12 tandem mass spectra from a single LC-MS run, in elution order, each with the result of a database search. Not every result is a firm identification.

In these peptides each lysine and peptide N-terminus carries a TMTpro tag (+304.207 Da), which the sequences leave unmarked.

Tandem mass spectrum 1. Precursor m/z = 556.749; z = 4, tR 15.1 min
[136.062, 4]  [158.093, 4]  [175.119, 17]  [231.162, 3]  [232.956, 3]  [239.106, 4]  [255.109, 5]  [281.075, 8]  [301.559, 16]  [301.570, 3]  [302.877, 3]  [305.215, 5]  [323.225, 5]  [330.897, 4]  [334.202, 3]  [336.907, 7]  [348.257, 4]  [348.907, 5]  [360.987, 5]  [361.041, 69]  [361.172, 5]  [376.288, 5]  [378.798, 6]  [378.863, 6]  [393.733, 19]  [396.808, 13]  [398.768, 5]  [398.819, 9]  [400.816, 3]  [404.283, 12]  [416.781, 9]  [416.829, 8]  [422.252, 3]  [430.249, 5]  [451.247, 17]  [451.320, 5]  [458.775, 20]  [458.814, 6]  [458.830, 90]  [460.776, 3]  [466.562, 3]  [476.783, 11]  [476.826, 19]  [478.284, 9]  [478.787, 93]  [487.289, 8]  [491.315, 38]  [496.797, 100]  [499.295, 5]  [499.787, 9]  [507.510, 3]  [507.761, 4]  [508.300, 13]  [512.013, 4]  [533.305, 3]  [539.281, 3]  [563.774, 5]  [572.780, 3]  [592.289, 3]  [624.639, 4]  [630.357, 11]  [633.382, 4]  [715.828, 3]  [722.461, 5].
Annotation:
* 175.119 = y1+
* 533.305 = y5+
* 630.357 = y6+
* 393.733 = y7++
* 451.247 = y8++
* 231.162 = b1++
* 158.093 = y1-NH3+
* 334.202 = b3-H3PO4++
* 305.215 = intact tag
Proposed peptide: RHS(ph)SGS(ph)MDDRPSISAR with an M+1 precursor
P(correct): 0.45
Could also be: RHS(ph)S(ph)GSMDDRPSISAR with an M+1 precursor [0.30]; RHSS(ph)GS(ph)MDDRPSISAR with an M+1 precursor [0.05]; anything else [0.20]

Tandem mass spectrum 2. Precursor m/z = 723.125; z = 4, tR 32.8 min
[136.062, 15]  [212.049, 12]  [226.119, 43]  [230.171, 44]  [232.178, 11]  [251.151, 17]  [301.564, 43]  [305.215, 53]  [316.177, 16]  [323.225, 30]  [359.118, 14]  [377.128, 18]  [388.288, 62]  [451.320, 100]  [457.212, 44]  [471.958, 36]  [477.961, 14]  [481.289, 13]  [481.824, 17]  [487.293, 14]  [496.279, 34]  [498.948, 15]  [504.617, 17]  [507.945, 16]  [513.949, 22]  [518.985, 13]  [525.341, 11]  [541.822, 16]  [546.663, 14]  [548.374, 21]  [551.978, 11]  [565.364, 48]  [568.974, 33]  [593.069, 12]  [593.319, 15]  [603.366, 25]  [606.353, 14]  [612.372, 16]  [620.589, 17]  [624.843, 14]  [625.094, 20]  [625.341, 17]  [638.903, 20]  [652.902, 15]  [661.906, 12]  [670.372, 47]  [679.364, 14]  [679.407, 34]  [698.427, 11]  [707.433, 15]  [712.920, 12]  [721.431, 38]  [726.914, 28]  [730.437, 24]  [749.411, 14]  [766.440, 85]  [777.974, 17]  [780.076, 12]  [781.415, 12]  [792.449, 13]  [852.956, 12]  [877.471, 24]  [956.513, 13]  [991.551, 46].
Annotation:
* 451.320 = y1+
* 565.364 = y2+
* 679.407 = y3+
* 766.440 = y4+
* 991.551 = y6+
* 496.279 = y6++
* 749.411 = y4-NH3+
* 877.471 = y5-NH3+
* 481.824 = b3-H3PO4++
* 525.341 = b4-H3PO4++
* 305.215 = intact tag
Proposed peptide: RKS(ph)SSS(ph)VHLM(ox)PQSNNK with an M+1 precursor
P(correct): 0.55
Could also be: RKS(ph)SS(ph)SVHLM(ox)PQSNNK with an M+1 precursor [0.25]; anything else [0.20]

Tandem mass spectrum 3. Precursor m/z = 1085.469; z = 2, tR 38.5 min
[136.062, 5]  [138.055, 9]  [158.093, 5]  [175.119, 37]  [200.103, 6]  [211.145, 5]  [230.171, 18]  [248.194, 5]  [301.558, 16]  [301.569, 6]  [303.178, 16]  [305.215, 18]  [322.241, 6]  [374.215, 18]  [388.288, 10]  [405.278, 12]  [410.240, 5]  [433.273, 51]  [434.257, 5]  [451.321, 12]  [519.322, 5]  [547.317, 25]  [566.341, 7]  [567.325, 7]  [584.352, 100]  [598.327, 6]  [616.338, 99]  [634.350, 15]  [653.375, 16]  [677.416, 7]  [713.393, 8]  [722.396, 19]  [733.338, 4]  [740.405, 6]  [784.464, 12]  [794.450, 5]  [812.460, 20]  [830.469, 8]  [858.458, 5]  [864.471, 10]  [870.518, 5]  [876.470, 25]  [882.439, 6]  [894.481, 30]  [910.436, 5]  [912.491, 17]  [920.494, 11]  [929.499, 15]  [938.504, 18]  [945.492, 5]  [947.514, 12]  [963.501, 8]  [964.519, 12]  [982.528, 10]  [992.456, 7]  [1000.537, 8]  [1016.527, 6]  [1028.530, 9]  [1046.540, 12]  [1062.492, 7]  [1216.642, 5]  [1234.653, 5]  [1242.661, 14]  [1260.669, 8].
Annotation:
* 175.119 = y1+
* 303.178 = y2+
* 374.215 = y3+
* 584.352 = y5+
* 992.456 = y9+
* 433.273 = b1+
* 547.317 = b2+
* 910.436 = b5+
* 158.093 = y1-NH3+
* 567.325 = y5-NH3+
* 653.375 = y6-H3PO4+
* 733.338 = y6-H2O+
* 740.405 = y7-H3PO4+
* 894.481 = y9-H3PO4+
* 616.338 = b3-H3PO4+
* 713.393 = b4-H3PO4+
* 812.460 = b5-H3PO4+
* 405.278 = a1+
* 519.322 = a2+
* 882.439 = a5+
* 200.103 = internal-AQ
* 211.145 = internal-PL
* 410.240 = internal-PLAQ
* 305.215 = intact tag
Proposed peptide: QNS(ph)PVTS(ph)PGSS(ph)PLAQR
P(correct): 0.65
Could also be: QNSPVT(ph)S(ph)PGSS(ph)PLAQR [0.30]

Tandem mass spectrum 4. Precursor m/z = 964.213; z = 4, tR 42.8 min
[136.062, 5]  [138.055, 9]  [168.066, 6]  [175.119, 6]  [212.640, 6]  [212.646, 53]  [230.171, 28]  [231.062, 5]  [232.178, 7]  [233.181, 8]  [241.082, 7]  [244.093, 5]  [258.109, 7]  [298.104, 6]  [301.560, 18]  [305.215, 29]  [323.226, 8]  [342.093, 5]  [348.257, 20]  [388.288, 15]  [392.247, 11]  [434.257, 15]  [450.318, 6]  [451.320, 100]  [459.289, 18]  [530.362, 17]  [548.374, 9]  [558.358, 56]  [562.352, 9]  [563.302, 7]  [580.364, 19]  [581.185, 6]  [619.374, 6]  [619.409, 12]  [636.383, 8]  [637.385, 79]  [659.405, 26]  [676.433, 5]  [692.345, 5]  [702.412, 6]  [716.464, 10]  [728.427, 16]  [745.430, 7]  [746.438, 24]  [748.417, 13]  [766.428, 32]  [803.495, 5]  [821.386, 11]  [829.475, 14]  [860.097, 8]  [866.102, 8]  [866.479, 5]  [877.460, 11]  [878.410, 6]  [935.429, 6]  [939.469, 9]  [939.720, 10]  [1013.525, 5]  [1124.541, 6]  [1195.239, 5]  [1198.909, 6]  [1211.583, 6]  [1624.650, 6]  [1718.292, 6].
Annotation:
* 451.320 = y1+
* 434.257 = b1+
* 563.302 = b2+
* 692.345 = b3+
* 821.386 = b4+
* 878.410 = b5+
* 935.429 = b6+
* 562.352 = y4-H2O++
* 305.215 = intact tag
Proposed peptide: EEEEGGEGEEEDTKES(ph)EEEEKK with an M+2 precursor
P(correct): 0.50
Could also be: EEEEGGEGEEEDT(ph)KESEEEEKK with an M+2 precursor [0.30]; anything else [0.20]

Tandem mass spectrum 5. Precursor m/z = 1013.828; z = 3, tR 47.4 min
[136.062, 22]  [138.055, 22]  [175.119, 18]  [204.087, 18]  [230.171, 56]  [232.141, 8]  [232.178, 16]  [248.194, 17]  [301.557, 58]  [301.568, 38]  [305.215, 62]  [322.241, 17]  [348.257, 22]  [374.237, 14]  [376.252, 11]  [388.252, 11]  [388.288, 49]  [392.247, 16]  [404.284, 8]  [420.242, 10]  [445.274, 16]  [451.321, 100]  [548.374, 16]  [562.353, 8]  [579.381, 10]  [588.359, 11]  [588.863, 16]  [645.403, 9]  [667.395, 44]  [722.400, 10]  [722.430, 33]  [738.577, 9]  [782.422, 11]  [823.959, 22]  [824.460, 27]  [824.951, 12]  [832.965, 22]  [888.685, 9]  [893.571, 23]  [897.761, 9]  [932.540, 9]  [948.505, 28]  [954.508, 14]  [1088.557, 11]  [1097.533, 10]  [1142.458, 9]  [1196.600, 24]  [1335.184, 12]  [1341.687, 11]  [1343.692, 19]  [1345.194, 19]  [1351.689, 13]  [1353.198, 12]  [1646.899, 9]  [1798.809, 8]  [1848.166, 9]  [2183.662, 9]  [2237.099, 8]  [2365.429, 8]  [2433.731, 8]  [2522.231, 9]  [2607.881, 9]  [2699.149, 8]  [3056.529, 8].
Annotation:
* 451.321 = y1+
* 667.395 = y3+
* 782.422 = y4+
* 1097.533 = y7+
* 1196.600 = y8+
* 392.247 = b1+
* 562.353 = y2-H2O+
* 893.571 = b3-H3PO4+
* 305.215 = intact tag
Proposed peptide: SKS(ph)GRS(ph)LNEDVGEEDSEK with an M+1 precursor
P(correct): 0.75
Could also be: S(ph)KSGRS(ph)LNEDVGEEDSEK with an M+1 precursor [0.05]; anything else [0.20]

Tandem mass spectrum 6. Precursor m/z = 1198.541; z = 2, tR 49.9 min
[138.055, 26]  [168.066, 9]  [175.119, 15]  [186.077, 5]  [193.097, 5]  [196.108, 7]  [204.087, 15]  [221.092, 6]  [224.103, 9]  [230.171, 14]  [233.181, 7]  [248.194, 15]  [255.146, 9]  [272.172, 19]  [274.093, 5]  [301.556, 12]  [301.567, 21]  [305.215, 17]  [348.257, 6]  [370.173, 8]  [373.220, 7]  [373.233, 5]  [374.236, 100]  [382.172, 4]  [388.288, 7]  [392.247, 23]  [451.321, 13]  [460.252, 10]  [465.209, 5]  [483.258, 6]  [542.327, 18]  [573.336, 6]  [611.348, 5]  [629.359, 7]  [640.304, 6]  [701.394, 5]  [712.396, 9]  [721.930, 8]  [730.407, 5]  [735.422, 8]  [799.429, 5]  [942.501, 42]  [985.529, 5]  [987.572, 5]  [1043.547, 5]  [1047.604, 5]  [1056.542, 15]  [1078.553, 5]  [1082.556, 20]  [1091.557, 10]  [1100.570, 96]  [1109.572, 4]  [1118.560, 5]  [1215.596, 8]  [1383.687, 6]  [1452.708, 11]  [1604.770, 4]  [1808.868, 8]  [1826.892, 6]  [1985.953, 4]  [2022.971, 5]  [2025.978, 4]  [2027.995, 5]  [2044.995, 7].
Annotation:
* 175.119 = y1+
* 272.172 = y2+
* 373.220 = y3+
* 460.252 = y4+
* 573.336 = y5+
* 701.394 = y6+
* 942.501 = y9+
* 1043.547 = y10+
* 1100.570 = y11+
* 1215.596 = y12+
* 392.247 = b1+
* 255.146 = y2-NH3+
* 1082.556 = y11-H2O+
* 1383.687 = y14-H2O+
* 542.327 = b3-H2O+
* 629.359 = b4-H3PO4+
* 370.173 = internal-PGSQ
* 483.258 = internal-PGSQL
* 305.215 = intact tag
Proposed peptide: SPAS(ph)T(ph)SSVN(deam)GTPGSQLSTPR
P(correct): 0.75
Could also be: S(ph)PASTS(ph)SVNGTPGSQLSTPR with an M+1 precursor [0.10]; anything else [0.15]

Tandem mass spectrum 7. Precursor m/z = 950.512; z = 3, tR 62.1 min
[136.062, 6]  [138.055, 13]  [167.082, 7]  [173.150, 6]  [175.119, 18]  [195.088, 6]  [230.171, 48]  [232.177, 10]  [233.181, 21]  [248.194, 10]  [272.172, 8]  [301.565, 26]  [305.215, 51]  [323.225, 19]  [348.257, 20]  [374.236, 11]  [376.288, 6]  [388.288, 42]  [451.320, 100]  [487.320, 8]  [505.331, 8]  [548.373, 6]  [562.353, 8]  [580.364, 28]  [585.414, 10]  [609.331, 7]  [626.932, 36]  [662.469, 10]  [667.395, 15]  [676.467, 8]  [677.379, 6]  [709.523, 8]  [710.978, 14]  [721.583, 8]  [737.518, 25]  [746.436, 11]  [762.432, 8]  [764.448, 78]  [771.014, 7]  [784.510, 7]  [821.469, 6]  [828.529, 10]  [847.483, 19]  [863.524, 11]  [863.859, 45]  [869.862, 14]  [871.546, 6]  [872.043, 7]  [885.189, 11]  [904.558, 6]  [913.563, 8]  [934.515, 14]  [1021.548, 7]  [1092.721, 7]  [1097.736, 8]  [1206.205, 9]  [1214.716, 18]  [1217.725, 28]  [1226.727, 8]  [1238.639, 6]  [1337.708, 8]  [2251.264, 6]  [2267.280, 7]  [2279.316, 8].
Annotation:
* 451.320 = y1+
* 580.364 = y2+
* 667.395 = y3+
* 764.448 = y4+
* 737.518 = b1+
* 585.414 = b2++
* 562.353 = y2-H2O+
* 746.436 = y4-H2O+
* 847.483 = y5-CH4SO+
* 934.515 = y6-CH4SO+
* 1021.548 = y7-CH4SO+
* 626.932 = b3-H3PO4++
* 676.467 = b4-H3PO4++
* 709.523 = a1+
* 305.215 = intact tag
Proposed peptide: KKT(ph)VS(ph)FSSM(ox)PSEK with an M+1 precursor
P(correct): 0.40
Could also be: KKT(ph)VSFS(ph)SM(ox)PSEK with an M+1 precursor [0.35]; KKT(ph)VSFSS(ph)M(ox)PSEK with an M+1 precursor [0.20]

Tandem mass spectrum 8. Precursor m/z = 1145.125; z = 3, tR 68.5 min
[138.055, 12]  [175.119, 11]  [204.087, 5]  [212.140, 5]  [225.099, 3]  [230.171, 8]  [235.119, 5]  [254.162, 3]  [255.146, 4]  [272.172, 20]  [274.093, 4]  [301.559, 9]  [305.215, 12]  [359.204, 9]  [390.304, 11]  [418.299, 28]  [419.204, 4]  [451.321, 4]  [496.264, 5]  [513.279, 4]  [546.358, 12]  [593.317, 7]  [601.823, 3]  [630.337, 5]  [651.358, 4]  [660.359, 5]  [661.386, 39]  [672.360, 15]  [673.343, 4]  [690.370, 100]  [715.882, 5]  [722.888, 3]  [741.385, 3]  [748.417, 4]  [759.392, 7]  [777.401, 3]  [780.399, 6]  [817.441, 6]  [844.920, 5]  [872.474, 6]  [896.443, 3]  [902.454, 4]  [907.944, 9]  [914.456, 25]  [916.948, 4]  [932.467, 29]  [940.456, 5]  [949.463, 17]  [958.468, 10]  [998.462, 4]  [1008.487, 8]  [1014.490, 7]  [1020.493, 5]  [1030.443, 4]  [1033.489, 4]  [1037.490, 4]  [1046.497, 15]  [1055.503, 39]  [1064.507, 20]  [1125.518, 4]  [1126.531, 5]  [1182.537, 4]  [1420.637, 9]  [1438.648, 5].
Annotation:
* 175.119 = y1+
* 272.172 = y2+
* 359.204 = y3+
* 496.264 = y4+
* 593.317 = y5+
* 690.370 = y6+
* 418.299 = b1+
* 546.358 = b2+
* 661.386 = b3+
* 748.417 = b4+
* 1030.443 = b6+
* 254.162 = y2-H2O+
* 255.146 = y2-NH3+
* 672.360 = y6-H2O+
* 673.343 = y6-NH3+
* 759.392 = y7-H3PO4+
* 872.474 = y8-H3PO4+
* 601.823 = y11-H3PO4++
* 651.358 = y12-H3PO4++
* 715.882 = y13-H3PO4++
* 780.399 = y14-H3PO4++
* 844.920 = y15-H3PO4++
* 817.441 = b5-H3PO4+
* 932.467 = b6-H3PO4+
* 390.304 = a1+
* 225.099 = internal-HS
* 235.119 = internal-PH
* 419.204 = internal-PPHS
* 305.215 = intact tag
Proposed peptide: LQDSS(ph)DPDT(ph)GS(ph)EEEVSSRLS(ph)PPHSPR
P(correct): 0.90
Mods: phosphorylation on S5, phosphorylation on T9, phosphorylation on S11 and phosphorylation on S20; Calculated monoisotopic mass: 3432.3523 Da; Explained intensity: 57%

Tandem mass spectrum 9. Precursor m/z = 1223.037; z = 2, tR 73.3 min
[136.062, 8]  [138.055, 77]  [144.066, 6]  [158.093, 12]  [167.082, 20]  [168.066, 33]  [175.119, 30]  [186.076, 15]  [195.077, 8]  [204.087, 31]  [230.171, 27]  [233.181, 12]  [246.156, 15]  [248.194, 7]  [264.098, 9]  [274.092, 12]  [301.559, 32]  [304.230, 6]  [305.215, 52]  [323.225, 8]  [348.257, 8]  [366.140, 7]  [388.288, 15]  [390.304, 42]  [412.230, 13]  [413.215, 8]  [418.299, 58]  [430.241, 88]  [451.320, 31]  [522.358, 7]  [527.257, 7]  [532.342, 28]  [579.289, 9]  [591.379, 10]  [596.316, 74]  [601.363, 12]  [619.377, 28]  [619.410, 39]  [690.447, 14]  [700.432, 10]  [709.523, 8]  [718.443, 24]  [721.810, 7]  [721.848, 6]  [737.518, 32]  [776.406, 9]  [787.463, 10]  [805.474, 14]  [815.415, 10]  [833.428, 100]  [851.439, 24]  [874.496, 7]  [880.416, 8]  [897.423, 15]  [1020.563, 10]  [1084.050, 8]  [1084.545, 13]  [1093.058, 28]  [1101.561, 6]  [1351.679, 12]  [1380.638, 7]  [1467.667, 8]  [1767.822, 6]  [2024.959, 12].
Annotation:
* 175.119 = y1+
* 246.156 = y2+
* 430.241 = y4+
* 418.299 = b1+
* 532.342 = b2+
* 619.377 = b3+
* 718.443 = b4+
* 805.474 = b5+
* 1020.563 = b7+
* 158.093 = y1-NH3+
* 412.230 = y4-H2O+
* 413.215 = y4-NH3+
* 596.316 = y6-H3PO4+
* 897.423 = y9-H3PO4+
* 601.363 = b3-H2O+
* 700.432 = b4-H2O+
* 787.463 = b5-H2O+
* 874.496 = b6-H2O+
* 1351.679 = b10-H3PO4+
* 390.304 = a1+
* 591.379 = a3+
* 690.447 = a4+
* 305.215 = intact tag
Proposed peptide: INSVSSQFS(ph)DGPM(ox)PS(ph)PSAR with an M+1 precursor
P(correct): 0.90
Could also be: INSVSS(ph)QFSDGPM(ox)PS(ph)PSAR with an M+1 precursor [0.10]
Mods: phosphorylation on S9, oxidation on M13 and phosphorylation on S15; Calculated monoisotopic mass: 2443.0453 Da; Explained intensity: 45%

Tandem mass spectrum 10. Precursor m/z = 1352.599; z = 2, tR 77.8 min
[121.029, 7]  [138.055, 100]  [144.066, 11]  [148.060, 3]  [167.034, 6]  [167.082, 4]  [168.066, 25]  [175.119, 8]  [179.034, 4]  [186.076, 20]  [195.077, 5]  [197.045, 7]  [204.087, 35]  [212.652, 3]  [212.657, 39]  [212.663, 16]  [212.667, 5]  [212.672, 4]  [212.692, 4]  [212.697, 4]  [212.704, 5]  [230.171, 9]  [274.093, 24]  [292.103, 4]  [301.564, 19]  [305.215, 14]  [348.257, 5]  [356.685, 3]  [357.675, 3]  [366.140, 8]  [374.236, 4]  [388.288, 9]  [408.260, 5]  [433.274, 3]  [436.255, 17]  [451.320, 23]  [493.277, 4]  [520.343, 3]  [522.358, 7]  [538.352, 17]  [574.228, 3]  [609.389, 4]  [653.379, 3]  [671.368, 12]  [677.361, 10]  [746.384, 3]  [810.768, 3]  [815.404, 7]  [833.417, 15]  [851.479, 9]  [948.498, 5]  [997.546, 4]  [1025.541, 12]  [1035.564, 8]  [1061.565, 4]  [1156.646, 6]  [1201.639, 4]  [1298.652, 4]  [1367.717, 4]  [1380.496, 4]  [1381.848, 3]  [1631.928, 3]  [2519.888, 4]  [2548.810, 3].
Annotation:
* 451.320 = y1+
* 538.352 = y2+
* 653.379 = y3+
* 851.479 = y5+
* 1035.564 = y7+
* 436.255 = b1+
* 493.277 = b2+
* 677.361 = b4+
* 520.343 = y2-H2O+
* 1201.639 = y9-H3PO4+
* 746.384 = b5-H2O+
* 833.417 = b6-H3PO4+
* 408.260 = a1+
* 305.215 = intact tag
Proposed peptide: MGPSSS(ph)PIPS(ph)PS(ph)PSPTDSK
P(correct): 0.70
Could also be: MGPSS(ph)SPIPS(ph)PS(ph)PSPTDSK [0.20]

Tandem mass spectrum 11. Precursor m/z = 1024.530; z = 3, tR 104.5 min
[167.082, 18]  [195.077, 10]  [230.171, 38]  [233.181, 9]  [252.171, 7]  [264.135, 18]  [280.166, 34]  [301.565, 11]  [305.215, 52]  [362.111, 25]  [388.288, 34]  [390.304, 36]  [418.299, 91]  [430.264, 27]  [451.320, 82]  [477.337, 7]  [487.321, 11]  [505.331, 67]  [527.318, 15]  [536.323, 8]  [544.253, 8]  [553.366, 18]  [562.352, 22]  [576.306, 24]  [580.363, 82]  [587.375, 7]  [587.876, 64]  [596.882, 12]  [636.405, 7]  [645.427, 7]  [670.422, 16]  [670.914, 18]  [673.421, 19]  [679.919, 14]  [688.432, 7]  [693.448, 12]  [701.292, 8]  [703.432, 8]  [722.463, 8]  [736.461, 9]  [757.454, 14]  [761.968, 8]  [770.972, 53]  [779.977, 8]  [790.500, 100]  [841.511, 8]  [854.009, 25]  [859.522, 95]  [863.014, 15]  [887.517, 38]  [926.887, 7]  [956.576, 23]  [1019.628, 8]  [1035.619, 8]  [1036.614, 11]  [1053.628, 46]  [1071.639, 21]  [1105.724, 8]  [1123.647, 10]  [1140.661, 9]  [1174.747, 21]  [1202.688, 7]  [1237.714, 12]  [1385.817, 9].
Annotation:
* 451.320 = y1+
* 580.363 = y2+
* 693.448 = y3+
* 790.500 = y4+
* 576.306 = y7++
* 418.299 = b1+
* 505.331 = b2+
* 673.421 = b4+
* 1105.724 = b5+
* 553.366 = b5++
* 562.352 = y2-H2O+
* 859.522 = y5-H3PO4+
* 430.264 = y5-H3PO4++
* 956.576 = y6-H3PO4+
* 1053.628 = y7-H3PO4+
* 527.318 = y7-H3PO4++
* 1140.661 = y8-H3PO4+
* 1237.714 = y9-H3PO4+
* 487.321 = b2-H2O+
* 1174.747 = b6-H3PO4+
* 587.876 = b6-H3PO4++
* 636.405 = b7-H3PO4++
* 679.919 = b8-H3PO4++
* 736.461 = b9-H3PO4++
* 390.304 = a1+
* 477.337 = a2+
* 645.427 = a4+
* 362.111 = internal-PPS(ph)
* 688.432 = internal-SPAK
* 701.292 = internal-PPS(ph)PIE
* 305.215 = intact tag
Proposed peptide: LSPAKS(ph)PSLS(ph)PSPPS(ph)PIEK
P(correct): 0.90
Could also be: LSPAKS(ph)PSLSPS(ph)PPS(ph)PIEK [0.05]
Mods: phosphorylation on S6, phosphorylation on S10 and phosphorylation on S15; Calculated monoisotopic mass: 3070.5616 Da; Explained intensity: 66%

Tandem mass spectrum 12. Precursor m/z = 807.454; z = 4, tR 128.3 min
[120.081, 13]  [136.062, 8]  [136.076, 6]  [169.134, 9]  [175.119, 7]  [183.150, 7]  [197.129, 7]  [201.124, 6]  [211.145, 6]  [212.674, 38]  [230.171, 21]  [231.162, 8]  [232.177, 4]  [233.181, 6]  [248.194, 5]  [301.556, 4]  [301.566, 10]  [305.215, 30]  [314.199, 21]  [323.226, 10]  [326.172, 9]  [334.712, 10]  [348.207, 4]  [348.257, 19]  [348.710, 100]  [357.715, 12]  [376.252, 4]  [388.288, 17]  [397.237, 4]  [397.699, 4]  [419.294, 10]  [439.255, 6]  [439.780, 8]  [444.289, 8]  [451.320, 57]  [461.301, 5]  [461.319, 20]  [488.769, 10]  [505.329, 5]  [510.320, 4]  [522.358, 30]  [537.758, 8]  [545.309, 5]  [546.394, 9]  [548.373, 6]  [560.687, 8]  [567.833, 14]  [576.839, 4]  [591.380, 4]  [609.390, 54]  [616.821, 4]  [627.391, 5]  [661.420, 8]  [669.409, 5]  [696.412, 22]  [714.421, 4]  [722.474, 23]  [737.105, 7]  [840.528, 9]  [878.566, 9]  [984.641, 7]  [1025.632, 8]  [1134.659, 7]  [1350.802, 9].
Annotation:
* 451.320 = y1+
* 522.358 = y2+
* 609.390 = y3+
* 722.474 = y4+
* 878.566 = y6+
* 1025.632 = y7+
* 1350.802 = y10+
* 461.319 = b1+
* 231.162 = b1++
* 505.329 = y2-NH3+
* 591.380 = y3-H2O+
* 627.391 = b3-H3PO4+
* 314.199 = b3-H3PO4++
* 397.699 = b4-H3PO4++
* 616.821 = b8-H3PO4++
* 326.172 = internal-PVE
* 439.255 = internal-PLID
* 661.420 = internal-DIK
* 984.641 = internal-PLIDIK
* 120.081 = F immonium
* 305.215 = intact tag
Proposed peptide: RPS(ph)S(ph)PLIDIKPVEFGVLSAK with an M+1 precursor
P(correct): 0.99
Mods: phosphorylation on S3 and phosphorylation on S4; Calculated monoisotopic mass: 3224.7797 Da; Explained intensity: 41%

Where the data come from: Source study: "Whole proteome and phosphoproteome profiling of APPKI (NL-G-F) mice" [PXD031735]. The origin of the sample is Mus musculus. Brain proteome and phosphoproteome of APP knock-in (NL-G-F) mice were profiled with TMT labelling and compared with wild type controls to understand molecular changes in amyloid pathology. Brains lysed, digested, labeled with 16 TMT tags and pooled; basic pH RP fractionation, 95% phosphopeptide enrichment and 5% whole proteome; nano-LC 2.5 h (proteome) or 4 h (phospho) gradient on Q Exactive HF. Experimental condition: material: brain. Digestion was done with trypsin. Instrument: Q Exactive HF; fragmentation: HCD.